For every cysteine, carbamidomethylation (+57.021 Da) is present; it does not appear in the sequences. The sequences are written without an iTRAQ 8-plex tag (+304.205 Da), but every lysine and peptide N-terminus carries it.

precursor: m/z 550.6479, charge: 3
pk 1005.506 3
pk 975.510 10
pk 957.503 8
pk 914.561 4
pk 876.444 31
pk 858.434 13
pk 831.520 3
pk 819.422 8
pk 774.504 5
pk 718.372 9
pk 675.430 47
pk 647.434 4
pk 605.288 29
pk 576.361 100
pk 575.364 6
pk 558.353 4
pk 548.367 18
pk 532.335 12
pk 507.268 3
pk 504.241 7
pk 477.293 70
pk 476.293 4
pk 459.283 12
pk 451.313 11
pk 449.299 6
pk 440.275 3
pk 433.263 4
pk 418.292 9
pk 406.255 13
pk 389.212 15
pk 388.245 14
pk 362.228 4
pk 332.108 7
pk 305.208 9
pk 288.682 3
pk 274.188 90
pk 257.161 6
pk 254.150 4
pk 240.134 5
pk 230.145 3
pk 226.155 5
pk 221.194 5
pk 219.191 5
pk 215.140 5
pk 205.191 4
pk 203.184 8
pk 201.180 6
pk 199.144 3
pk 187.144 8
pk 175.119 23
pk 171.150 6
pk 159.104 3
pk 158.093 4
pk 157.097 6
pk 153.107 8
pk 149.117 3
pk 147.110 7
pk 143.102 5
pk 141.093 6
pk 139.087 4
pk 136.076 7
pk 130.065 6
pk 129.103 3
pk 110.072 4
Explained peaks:
175.119 y1 +R
274.188 y2 +V
389.212 y3 +D
504.241 y4 +D
605.288 y5 +T
718.372 y6 +I
819.422 y7 +T
876.444 y8 +G
975.510 y9 +V
406.255 b1 +T
477.293 b2 +A
576.361 b3 +V
675.430 b4 +V
774.504 b5 +V
831.520 b6 +G
158.093 y1-NH3
257.161 y2-NH3
858.434 y8-H2O
957.503 y9-H2O
459.283 b2-H2O
558.353 b3-H2O
914.561 b7-H2O
449.299 a2
548.367 a3
129.103 internal-VG-CO
157.097 internal-VG
171.150 internal-VV-CO
187.144 internal-TI-CO
199.144 internal-VV
215.140 internal-TI
332.108 internal-TDD
Interpretation: TAVVVGTITDDVR
How sure: 99%
Lower-ranked matches: nothing close
Chemical formula: C64[13C]7H124N19[15N]O24 | Monoisotopic mass: 1648.9303 Da | Error: -5.1 ppm | Bond coverage: 12 of 12 | Measured neutral mass: 1648.922 Da | Residues whose order the peaks leave open: none

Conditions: The analysed material came from Sus scrofa domesticus. Sample details: run type: fraction series; strain: Duroc x Landrace x Large White crossbred; material: longissimus dorsi skeletal muscle; multiplexed diets: control (1.31% lysine), lysine deficiency (0.83% lysine), lysine rescue, pooled reference; fraction: 14. Digestion of the proteins employed trypsin. Instrument: Orbitrap Fusion; fragmentation: HCD.